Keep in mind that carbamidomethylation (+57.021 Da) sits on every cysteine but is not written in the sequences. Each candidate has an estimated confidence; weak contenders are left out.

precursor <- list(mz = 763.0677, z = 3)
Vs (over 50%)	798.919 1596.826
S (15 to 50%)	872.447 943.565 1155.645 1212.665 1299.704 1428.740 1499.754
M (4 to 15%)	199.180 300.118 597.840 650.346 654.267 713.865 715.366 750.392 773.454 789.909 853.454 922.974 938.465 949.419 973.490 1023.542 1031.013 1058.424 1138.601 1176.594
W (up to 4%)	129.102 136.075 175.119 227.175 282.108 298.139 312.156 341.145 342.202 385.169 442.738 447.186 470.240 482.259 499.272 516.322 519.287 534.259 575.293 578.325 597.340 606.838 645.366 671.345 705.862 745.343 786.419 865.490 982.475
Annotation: 175.12 is y1, 199.18 is a2, 227.18 is b2, 298.14 is int(PAE), 342.20 is b3, 385.17 is int(PAES), 516.32 is y4, 578.33 is y10++, 606.84 is y11++, 645.37 is y5, 650.35 is y12++, 705.86 is y13-H2O++, 750.39 is y14++, 773.45 is y6, 789.91 is y15-H2O++, 798.92 is y15++, 872.45 is y16++, 922.97 is y17++, 943.57 is y8, 973.49 is y18++, 1031.01 is y19++, 1155.65 is y10, 1212.67 is y11, 1299.70 is y12, 1428.74 is y13, 1596.83 is y15
What it could be:
1. IIDTTFPAESGPDGLKENVKR - very strong, 99%
Mods: none
Formula: C100H163N27O34
Calculated monoisotopic mass: 2286.1856 Da
Precursor error: -1.9 ppm
Matched intensity: 77%
Cleavages seen: 15 of 20
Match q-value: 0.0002
Order taken from the database: P12-D13, G14-L15, N18-K20

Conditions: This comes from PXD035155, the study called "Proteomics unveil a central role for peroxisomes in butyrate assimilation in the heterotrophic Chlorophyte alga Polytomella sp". Source species: Polytomella sp. SAG 198.80. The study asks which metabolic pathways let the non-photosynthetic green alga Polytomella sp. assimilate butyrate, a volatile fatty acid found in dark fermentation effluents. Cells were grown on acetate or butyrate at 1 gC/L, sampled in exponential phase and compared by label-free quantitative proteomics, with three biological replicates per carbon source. Sample details: strain: SAG 198.80; material: cells; medium: HAP medium with acetate (1 gC/L); time: exponential growth phase. Cleavage enzyme: trypsin. Mass spectrometer: Q Exactive HF.